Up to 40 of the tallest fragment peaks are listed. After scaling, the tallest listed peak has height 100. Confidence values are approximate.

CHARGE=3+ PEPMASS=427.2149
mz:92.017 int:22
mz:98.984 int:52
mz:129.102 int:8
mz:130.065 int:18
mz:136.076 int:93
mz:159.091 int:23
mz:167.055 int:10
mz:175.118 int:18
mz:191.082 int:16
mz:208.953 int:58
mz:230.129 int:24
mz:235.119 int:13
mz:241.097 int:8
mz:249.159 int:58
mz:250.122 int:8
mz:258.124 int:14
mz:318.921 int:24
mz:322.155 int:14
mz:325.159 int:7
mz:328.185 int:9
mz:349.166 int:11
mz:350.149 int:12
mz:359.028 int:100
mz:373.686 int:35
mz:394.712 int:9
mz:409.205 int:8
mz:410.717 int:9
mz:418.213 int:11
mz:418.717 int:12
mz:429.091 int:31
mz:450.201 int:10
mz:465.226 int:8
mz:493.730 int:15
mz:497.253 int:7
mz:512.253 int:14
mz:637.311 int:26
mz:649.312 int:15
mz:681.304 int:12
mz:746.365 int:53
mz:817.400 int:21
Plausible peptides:
  LYWAPHYVCK [secure]
PTMs: none
Monoisotopic mass: 1278.6219 Da
Error: +0.7 ppm
Intensity explained: 40%
Bonds covered: 5 of 9
Taxon: Synechocystis sp.
Order taken from the database: L1-W3, Y7-V8, C9-K10
Matched peaks:
136.076  Imm-Y
249.159  a2
746.365  y6
373.686  y6++
159.091  Imm-W
817.400  y7
649.312  y5
493.730  y8-NH3++
512.253  y4
409.205  y7++
250.122  y2
129.102  y1-H2O
497.253  int PHYV
325.159  y5++

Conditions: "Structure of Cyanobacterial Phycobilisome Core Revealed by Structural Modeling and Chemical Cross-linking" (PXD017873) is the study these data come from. Sampled organism(s): Synechocystis sp. PCC 6803 substr. GT-S. The study aims to model the structure of the cyanobacterial phycobilisome core and its coupling to the photosystems. Isolated phycobilisome core preparations were cross-linked with an isotope-coded cross-linker, and the cross-links were identified by mass spectrometry. The cross-link restraints were combined with homology modeling. Recorded for this sample: treatment: BS3 chemical cross-linking. The proteins had been digested by trypsin. Source instrument: Q Exactive HF.